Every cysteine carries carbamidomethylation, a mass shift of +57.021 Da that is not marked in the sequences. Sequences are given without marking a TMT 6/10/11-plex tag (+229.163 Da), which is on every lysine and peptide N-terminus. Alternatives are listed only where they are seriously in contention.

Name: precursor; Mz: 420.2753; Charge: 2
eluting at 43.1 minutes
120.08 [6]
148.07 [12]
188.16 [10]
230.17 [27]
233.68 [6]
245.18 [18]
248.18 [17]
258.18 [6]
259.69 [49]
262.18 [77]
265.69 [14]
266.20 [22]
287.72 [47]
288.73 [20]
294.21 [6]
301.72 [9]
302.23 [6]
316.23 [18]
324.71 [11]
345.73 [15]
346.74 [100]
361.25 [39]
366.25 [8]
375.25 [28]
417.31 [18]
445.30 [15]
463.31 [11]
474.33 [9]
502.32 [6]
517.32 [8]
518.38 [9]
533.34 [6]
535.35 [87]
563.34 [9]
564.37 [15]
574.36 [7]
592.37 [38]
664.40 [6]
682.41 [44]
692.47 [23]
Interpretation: no reliable match
Measured neutral mass: 838.536 Da

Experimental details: Sample species: Homo sapiens. Conditions of this sample: strain: KKU-213; material: biliary tract cancer cells; extract: IMAC phosphopeptide enrichment. Protease for the digest: trypsin. The mass spectrometer used for acquisition was Q Exactive.